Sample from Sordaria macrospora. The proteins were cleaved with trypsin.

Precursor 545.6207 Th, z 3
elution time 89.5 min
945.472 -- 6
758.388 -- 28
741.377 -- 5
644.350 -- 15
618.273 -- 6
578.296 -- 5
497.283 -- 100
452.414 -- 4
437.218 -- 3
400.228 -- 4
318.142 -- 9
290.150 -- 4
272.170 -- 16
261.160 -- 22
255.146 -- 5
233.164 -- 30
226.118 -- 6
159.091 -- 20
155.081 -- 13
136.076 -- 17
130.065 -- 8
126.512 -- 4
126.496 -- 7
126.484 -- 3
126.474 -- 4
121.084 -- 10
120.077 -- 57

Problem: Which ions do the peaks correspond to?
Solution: {"y2 +PR": 272.170, "y3 +Q": 400.228, "y4 +P": 497.283, "y5 +F": 644.350, "y6 +N": 758.388, "b2 +FL": 261.160, "y2-NH3": 255.146, "y6-NH3": 741.377, "a2": 233.164, "internal PG": 155.081, "internal PQ": 226.118, "internal PGY": 318.142, "Y immonium": 136.076, "W immonium": 159.091}

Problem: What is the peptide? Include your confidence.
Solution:
1. FLLPGYWNFPQPR - 0.99

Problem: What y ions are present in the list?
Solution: y2, y3, y4, y5 and y6.